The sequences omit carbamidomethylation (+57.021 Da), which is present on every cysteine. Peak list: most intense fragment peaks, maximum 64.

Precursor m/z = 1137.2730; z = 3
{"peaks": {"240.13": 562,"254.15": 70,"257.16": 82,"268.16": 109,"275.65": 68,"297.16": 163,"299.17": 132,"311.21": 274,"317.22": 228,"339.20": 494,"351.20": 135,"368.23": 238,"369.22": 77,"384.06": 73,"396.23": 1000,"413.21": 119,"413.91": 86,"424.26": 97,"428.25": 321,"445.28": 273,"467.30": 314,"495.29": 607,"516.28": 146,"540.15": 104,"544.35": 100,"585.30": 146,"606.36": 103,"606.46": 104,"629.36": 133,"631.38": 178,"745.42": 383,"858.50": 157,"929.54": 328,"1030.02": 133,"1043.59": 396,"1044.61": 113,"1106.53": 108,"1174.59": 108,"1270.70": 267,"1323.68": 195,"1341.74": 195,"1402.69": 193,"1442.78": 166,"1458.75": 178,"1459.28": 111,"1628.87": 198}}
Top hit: GVPAAVPGITFLSGGQSELDATANLNAINSVQLGK, fairly confident
Mods: none
Precursor mass error: +2.4 ppm
Share of listed intensity explained: 71%
Cleavages seen: 14 of 34
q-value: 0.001
Explained peaks: internal PAA at 240.13, b3 at 254.15, internal VPA at 268.16, internal ANL at 299.17, y3 at 317.22, internal VPAA at 339.20, a5 at 368.23, b5 at 396.23, internal ANLN at 413.21, y4-NH3 at 428.25, y4 at 445.28, a6 at 467.30, b6 at 495.29, internal PGITF at 516.28, y5 at 544.35, internal PGITFL at 629.36, y6 at 631.38, y7 at 745.42, y8 at 858.50, y9 at 929.54, y10 at 1043.59, y12 at 1270.70, y13 at 1341.74, y16 at 1628.87

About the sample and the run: Proteins were cut into peptides with trypsin. The fragments were produced by HCD.